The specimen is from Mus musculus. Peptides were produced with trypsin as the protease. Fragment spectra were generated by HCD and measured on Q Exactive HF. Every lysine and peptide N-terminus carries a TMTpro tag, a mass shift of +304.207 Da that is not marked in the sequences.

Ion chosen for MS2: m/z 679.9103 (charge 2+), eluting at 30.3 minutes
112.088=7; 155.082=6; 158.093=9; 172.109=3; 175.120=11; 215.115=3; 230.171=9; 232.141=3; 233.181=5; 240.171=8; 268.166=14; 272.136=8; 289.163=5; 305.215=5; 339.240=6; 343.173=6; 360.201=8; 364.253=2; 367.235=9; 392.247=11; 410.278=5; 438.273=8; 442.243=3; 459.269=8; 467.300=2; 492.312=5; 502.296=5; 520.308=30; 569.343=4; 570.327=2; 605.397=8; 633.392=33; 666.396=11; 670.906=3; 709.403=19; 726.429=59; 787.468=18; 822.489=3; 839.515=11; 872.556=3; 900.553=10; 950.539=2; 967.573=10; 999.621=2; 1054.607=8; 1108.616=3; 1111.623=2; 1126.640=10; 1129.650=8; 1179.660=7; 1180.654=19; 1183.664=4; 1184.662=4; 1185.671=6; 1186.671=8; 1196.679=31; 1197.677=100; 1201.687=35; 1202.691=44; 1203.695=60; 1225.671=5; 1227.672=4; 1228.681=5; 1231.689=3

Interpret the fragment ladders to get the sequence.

Charge 2+ and m/z 679.9103 put the neutral mass of the precursor at 1357.806 Da.

y series (read from the C-terminus; start 19.018, water plus a proton):
y1 175.120: +156.102 = R
y2 232.141: +57.021 = G
y3 289.163: +57.022 = G
y4 360.201: +71.038 = A
y5 459.269: +99.068 = V
y(n) 726.429: +267.160 = a gap, not read here
y(n) 839.515: +113.086 = L/I
y(n) 967.573: +128.058 = Q
Subtract the last y ion from the whole peptide (MH+): 391.24 = S with the terminal +304.21

b ions read from the N-terminal end; the starting point is a proton (1.007):
b1 392.247: +391.240 = S with the terminal +304.21
b2 520.308: +128.061 = Q
b3 633.392: +113.084 = L/I
b5 787.468: +154.076 = a mass that would fit G + P
b6 900.553: +113.085 = L/I
b7 999.621: +99.068 = V

Combined: SQL[gap 154.076]LVAGGR. These steps give only the mass of each gap. L stands for leucine or isoleucine, which have the same mass.

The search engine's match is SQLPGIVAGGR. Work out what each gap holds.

154.076: PG, 154.074 by calculation
Whole peptide: calculated 1357.800 Da, measured 1357.806.

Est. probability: 0.99
Annotated peaks: [(175.120, "y1"), (232.141, "y2"), (289.163, "y3"), (360.201, "y4"), (459.269, "y5"), (726.429, "y8"), (839.515, "y9"), (967.573, "y10"), (392.247, "b1"), (520.308, "b2"), (633.392, "b3"), (787.468, "b5"), (900.553, "b6"), (999.621, "b7"), (158.093, "y1-NH3"), (215.115, "y2-NH3"), (272.136, "y3-NH3"), (343.173, "y4-NH3"), (442.243, "y5-NH3"), (709.403, "y8-NH3"), (822.489, "y9-NH3"), (950.539, "y10-NH3"), (502.296, "b2-H2O"), (364.253, "a1"), (492.312, "a2"), (605.397, "a3"), (872.556, "a6"), (670.906, "prec-H2O 2+"), (268.166, "int. LPG"), (367.235, "int. PGIV"), (438.273, "int. PGIVA"), (112.088, "imm. R-NH3"), (305.215, "intact tag")]